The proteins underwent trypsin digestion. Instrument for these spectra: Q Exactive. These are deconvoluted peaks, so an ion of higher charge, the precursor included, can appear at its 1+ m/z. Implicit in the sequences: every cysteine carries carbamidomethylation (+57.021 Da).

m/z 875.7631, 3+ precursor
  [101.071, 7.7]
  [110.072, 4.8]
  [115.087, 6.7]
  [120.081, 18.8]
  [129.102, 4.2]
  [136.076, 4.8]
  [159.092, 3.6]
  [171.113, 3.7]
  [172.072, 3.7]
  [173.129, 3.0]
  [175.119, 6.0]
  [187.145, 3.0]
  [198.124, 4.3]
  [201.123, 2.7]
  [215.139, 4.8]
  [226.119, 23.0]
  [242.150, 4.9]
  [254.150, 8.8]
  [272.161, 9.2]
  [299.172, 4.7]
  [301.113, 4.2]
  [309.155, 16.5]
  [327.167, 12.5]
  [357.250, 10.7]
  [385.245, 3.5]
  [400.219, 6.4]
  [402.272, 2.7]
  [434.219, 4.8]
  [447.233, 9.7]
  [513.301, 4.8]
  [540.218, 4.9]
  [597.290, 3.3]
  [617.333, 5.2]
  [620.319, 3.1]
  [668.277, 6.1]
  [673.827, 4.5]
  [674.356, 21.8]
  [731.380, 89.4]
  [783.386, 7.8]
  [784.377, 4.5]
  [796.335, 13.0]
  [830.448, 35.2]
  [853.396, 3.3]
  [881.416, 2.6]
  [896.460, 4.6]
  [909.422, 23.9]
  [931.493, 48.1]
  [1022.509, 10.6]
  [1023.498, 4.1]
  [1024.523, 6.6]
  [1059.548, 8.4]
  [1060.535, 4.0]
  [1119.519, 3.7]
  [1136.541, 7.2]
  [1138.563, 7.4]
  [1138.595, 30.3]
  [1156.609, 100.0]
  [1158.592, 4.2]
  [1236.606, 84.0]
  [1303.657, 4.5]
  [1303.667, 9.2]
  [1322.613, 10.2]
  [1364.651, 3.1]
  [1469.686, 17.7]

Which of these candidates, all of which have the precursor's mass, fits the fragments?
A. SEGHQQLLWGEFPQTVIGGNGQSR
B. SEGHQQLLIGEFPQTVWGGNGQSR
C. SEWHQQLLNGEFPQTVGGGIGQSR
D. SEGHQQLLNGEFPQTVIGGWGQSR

C, which is SEWHQQLLNGEFPQTVGGGIGQSR.

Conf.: 0.99
Fragment assignments:
- 101.071: imm. Q
- 110.072: imm. H
- 120.081: imm. F
- 159.092: imm. W
- 171.113: GI internal
- 172.072: NG internal
- 173.129: TV-CO internal
- 175.119: y1
- 198.124: PQ-CO internal
- 201.123: TV internal
- 226.119: PQ internal
- 242.150: QL internal
- 299.172: IGQ internal
- 301.113: NGE internal
- 309.155: PQT-H2O internal
- 327.167: PQT internal
- 447.233: y4
- 540.218: b4
- 597.290: b10^2+
- 617.333: y6
- 668.277: b5
- 674.356: y7
- 731.380: y8
- 796.335: b6
- 830.448: y9
- 909.422: b7
- 931.493: y10
- 1022.509: b8
- 1059.548: y11
- 1119.519: b9-NH3
- 1136.541: b9
- 1138.595: y12-H2O
- 1156.609: y12
- 1303.667: y13
- 1322.613: b11
- 1469.686: b12